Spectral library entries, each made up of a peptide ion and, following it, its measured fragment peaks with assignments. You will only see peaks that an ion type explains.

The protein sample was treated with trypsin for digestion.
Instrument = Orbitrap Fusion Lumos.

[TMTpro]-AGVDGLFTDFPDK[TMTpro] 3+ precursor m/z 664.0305
120.080 642 Imm-F
213.086 44 internal PD
217.082 39 internal TD
231.112 70 internal FT-H2O
249.122 45 internal FT
305.215 71 cleaved tag
332.203 644 y3(2+)
346.138 127 internal FTD-H2O
364.149 62 internal FTD
376.251 90 b1
405.738 73 y4(2+)
433.271 141 b2
451.320 468 y1
504.346 81 a3
532.341 328 b3
566.346 386 y2
647.367 227 b4
676.389 45 a5
704.389 857 b5
789.476 160 a6
799.458 60 b6-H2O
810.471 102 y4
817.473 999 b6
925.498 62 y5
936.545 64 a7
964.543 106 b7
1180.618 213 b9
Posterior probability: 0.99

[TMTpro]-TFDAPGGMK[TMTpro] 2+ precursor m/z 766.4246
305.214 218 cleaved tag
378.269 49 a1
406.262 356 b1
451.320 360 y1
525.334 76 a2
553.328 55 b2
668.357 999 b3
696.403 119 y4
711.401 90 a4
739.395 381 b4
793.455 753 y5
864.494 361 y6
1126.586 53 y8
Posterior probability: 0.99